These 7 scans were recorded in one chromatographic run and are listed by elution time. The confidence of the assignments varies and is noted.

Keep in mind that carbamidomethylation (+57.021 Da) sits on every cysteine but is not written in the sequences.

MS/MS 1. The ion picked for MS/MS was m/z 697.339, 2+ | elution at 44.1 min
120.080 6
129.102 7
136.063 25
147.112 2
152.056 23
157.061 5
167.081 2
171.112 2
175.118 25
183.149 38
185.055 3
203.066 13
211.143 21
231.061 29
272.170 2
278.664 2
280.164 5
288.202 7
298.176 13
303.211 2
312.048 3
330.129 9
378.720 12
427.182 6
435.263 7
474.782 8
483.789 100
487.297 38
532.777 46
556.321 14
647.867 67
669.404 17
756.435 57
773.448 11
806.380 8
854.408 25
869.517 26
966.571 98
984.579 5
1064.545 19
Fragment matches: 175.118 y1, 183.149 internal PL-CO, 203.066 a2, 211.143 internal PL, 231.061 b2, 280.164 internal PLS-H2O, 298.176 internal PLS, 303.211 y2, 330.129 b3, 378.720 y7-H3PO4^2+, 427.182 b4, 435.263 y8-H3PO4^2+, 483.789 y9-H3PO4^2+, 487.297 y4, 532.777 y9^2+, 556.321 y5-H3PO4, 669.404 y6-H3PO4, 756.435 y7-H3PO4, 854.408 y7, 869.517 y8-H3PO4, 966.571 y9-H3PO4, 1064.545 y9
Call: DDVPLSLS[Phospho]PSKR
Probability correct: 99%
Mods: phosphorylation on S8; Species: Homo sapiens; Order taken from the database: S6-S8, P9-S10

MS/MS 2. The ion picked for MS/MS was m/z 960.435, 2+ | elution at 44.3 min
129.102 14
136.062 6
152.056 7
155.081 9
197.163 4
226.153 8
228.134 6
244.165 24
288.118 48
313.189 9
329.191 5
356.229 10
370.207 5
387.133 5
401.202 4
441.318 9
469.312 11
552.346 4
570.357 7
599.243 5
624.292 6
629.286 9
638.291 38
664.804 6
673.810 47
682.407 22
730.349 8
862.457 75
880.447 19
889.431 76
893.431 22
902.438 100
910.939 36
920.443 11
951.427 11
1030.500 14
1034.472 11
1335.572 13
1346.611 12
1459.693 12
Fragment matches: 129.102 y1-H2O, 226.153 y2-H2O, 244.165 y2, 313.189 y3-H3PO4, 356.229 b4, 441.318 a5, 469.312 b5, 552.346 b6-H2O, 570.357 b6, 599.243 y5, 951.427 precursor-H2O^2+, 1030.500 b10
Call: KGGLLTSEEDSGFSTS[Phospho]PK
Probability correct: 70%
Alternatives: KGGLLTSEEDSGFS[Phospho]TSPK, probability 10%; KGGLLTSEEDSGFST[Phospho]SPK, probability 5%; other, probability 15%
The doubt is over which residue is modified.
Species: Homo sapiens

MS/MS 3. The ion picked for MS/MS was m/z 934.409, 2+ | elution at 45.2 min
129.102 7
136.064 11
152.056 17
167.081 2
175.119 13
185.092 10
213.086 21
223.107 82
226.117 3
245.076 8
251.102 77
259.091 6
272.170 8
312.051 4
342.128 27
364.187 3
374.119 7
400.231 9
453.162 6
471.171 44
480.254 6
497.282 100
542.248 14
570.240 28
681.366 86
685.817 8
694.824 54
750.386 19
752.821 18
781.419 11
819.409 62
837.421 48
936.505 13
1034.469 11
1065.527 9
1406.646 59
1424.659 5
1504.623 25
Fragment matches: 167.081 internal PS-H2O, 175.119 y1, 185.092 internal PS, 213.086 internal PD, 223.107 a2, 226.117 internal PQ, 245.076 internal DE, 251.102 b2, 259.091 internal EE, 342.128 internal PDE, 364.187 b3, 374.119 internal DEE, 400.231 y3, 471.171 internal PDEE, 480.254 y4-NH3, 497.282 y4, 570.240 internal PDEEV, 681.366 y6, 750.386 y7-H3PO4, 752.821 y13^2+, 837.421 y8-H3PO4, 1034.469 y9, 1065.527 y10-H3PO4, 1406.646 y13-H3PO4, 1504.623 y13
Call: SYIPDEEVSS[Phospho]PSPPQR
Probability correct: 95%
Mods: phosphorylation on S10; Species: Homo sapiens; Order taken from the database: S1-Y2, P4-E7, V8-S10, P11-S12, P14-Q15

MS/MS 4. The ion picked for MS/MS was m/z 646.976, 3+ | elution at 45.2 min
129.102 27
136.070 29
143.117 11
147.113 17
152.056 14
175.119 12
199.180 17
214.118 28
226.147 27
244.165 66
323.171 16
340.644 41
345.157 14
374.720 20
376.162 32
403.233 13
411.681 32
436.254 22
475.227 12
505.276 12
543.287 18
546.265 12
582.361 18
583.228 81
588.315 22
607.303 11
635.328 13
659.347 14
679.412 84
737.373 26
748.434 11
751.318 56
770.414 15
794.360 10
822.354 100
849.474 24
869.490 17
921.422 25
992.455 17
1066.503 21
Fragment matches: no assignments
Call: no peptide assigned

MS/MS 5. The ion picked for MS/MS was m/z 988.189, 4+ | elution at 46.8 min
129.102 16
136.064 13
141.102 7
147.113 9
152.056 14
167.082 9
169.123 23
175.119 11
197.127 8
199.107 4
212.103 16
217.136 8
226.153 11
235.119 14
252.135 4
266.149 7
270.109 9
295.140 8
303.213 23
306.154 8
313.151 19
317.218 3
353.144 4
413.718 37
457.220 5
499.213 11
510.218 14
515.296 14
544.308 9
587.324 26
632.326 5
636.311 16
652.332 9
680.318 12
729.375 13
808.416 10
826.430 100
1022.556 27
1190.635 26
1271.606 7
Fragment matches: no assignments
Call: no confident match

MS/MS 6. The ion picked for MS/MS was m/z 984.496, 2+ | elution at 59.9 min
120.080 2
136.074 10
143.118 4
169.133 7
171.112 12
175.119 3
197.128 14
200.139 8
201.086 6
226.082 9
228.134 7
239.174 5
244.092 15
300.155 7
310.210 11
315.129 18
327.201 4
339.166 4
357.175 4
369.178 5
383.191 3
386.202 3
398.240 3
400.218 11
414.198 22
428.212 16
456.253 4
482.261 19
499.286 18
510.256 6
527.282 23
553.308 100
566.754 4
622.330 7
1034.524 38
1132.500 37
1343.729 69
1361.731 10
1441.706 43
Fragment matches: 143.118 a2, 169.133 internal PV-CO, 171.112 b2, 175.119 y1, 197.128 internal PV, 200.139 internal NI-CO, 201.086 internal AE, 226.082 internal EN-H2O, 228.134 internal NI, 244.092 internal EN, 300.155 b3, 310.210 internal IPV, 315.129 internal AEN, 339.166 internal ENI-H2O, 357.175 internal ENI, 386.202 a4, 414.198 b4, 428.212 internal AENI, 456.253 y4, 499.286 a5, 510.256 b5-NH3, 527.282 b5, 553.308 y5, 566.754 y10^2+, 622.330 y6-H3PO4, 1034.524 y10-H3PO4, 1132.500 y10, 1343.729 y13-H3PO4, 1441.706 y13
Call: VAENIPVIPLSDS[Phospho]PPPSR
Probability correct: 95%
Mods: phosphorylation on S13; Species: Homo sapiens; Order taken from the database: V1-A2, P6-I8, P9-S13, P15-S17

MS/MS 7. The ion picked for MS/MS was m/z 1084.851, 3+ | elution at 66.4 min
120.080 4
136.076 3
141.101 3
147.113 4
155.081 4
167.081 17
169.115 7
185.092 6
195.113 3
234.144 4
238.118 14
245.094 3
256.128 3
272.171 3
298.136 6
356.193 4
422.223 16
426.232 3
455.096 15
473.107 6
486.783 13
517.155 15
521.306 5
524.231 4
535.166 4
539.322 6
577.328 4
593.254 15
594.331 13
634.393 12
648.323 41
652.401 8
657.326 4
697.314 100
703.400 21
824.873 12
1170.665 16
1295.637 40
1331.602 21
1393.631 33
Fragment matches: 120.080 imm. F, 147.113 y1, 155.081 b2-H2O, 167.081 internal PS-H2O, 185.092 internal PS, 195.113 internal PP, 234.144 y2, 238.118 internal TGP-H2O, 245.094 internal PM[Oxidation], 256.128 internal TGP, 298.136 internal PEA, 422.223 y4, 426.232 b5, 521.306 b6-H2O, 524.231 internal PPEAE, 539.322 b6, 634.393 b7-H2O, 648.323 y13-H3PO4^2+, 652.401 b7, 697.314 y13^2+, 703.400 y7, 824.873 y16^2+, 1295.637 y13-H3PO4, 1393.631 y13
Call: ATGPVLISTADFEGPM[Oxidation]PSAPPEAES[Phospho]PLASTSK with an M+1 precursor
Probability correct: 90%
Mods: oxidation on M16 and phosphorylation on S25; Species: Homo sapiens; Order taken from the database: A1-V5, S8-M16, P17-A19, P20-S25, P26-A28, S29-T30

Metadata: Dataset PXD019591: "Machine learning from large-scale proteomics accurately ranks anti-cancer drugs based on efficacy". The sample material stems from Homo sapiens. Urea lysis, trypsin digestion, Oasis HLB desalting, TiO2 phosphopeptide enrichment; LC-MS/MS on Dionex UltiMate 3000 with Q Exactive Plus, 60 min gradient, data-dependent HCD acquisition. Conditions of this sample: material: cancer cell line. Digestion enzyme: trypsin. Instrument for these spectra: Q Exactive Plus.